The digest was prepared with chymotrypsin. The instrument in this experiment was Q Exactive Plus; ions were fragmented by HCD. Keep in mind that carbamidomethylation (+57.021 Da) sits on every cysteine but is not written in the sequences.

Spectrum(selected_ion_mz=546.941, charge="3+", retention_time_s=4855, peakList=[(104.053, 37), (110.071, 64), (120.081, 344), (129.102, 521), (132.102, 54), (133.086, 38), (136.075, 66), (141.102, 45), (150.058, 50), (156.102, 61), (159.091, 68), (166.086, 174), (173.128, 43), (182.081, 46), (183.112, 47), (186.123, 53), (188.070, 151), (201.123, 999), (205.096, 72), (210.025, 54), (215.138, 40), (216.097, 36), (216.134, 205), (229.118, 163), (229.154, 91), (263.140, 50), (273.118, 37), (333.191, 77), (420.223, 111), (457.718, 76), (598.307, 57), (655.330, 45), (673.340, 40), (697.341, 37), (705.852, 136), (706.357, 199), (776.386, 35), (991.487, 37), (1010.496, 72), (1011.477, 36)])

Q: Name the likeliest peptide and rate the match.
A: DITNGKSFENISKW
Est. probability: 0.99

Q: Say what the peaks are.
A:
y1 205.10
y2 333.19
y3 420.22
y6 776.39
y8 1010.50
y10^2 598.31
y11^2 655.33
y12^2 705.85
b2 229.12
y12-NH3^2 697.34
a2 201.12
internal GK 186.12
internal IT 215.14
internal TN 216.10
internal KS 216.13
internal TNG 273.12
imm. F 120.08
imm. W 159.09
y12^2 13C 706.36